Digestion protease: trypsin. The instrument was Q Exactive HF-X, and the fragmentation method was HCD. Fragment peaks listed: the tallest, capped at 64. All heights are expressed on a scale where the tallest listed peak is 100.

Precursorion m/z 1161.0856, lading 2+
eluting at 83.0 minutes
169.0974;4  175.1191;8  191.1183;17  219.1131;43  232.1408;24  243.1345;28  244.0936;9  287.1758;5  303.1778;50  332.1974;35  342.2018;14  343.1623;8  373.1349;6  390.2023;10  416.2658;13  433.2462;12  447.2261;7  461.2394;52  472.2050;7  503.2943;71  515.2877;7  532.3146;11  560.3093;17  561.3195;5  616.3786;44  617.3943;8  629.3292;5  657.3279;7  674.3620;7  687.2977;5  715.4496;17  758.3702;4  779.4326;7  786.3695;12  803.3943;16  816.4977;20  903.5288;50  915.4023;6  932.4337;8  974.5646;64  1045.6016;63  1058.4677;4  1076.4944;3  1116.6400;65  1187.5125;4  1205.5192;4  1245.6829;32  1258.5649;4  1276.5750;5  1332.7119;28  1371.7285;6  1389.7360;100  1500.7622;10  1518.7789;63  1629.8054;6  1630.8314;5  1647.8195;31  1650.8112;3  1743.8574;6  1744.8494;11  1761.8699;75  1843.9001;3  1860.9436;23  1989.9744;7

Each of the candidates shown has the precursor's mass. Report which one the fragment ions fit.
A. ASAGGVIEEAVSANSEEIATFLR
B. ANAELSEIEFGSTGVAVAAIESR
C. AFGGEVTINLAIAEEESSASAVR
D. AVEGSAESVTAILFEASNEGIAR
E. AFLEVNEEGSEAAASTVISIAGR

E, sequence AFLEVNEEGSEAAASTVISIAGR. The b and y ions that match come to 1 for A, 1 for B, 3 for C, 2 for D and 28 for E.

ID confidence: 99%
Marked peaks:
m/z 1389.7360: y15
m/z 1761.8699: y18
m/z 503.2943: y5
m/z 1116.6400: y12
m/z 974.5646: y10
m/z 1045.6016: y11
m/z 1518.7789: y16
m/z 461.2394: b4
m/z 303.1778: y3
m/z 903.5288: y9
m/z 616.3786: y6
m/z 219.1131: b2
m/z 332.1974: b3
m/z 1245.6829: y13
m/z 1647.8195: y17
m/z 1332.7119: y14
m/z 243.1345: internal LE
m/z 232.1408: y2
m/z 1860.9436: y19
m/z 816.4977: y8
m/z 715.4496: y7
m/z 560.3093: b5
m/z 191.1183: a2
m/z 803.3943: b7
m/z 342.2018: internal LEV
m/z 416.2658: y4
m/z 433.2462: a4
m/z 786.3695: b7-NH3
m/z 532.3146: a5
m/z 1744.8494: y18-NH3
m/z 390.2023: internal FLE
m/z 1500.7622: y16-H2O
m/z 244.0936: internal NE
m/z 175.1191: y1
m/z 343.1623: internal EVN
m/z 932.4337: b8
m/z 472.2050: internal EVNE
m/z 1989.9744: y20
m/z 657.3279: b6-NH3
m/z 373.1349: internal NEE
m/z 1743.8574: y18-H2O
m/z 1371.7285: y15-H2O
m/z 1629.8054: y17-H2O
m/z 915.4023: b8-NH3
m/z 1276.5750: b12
m/z 1258.5649: b12-H2O
m/z 1843.9001: y19-NH3
m/z 1076.4944: b10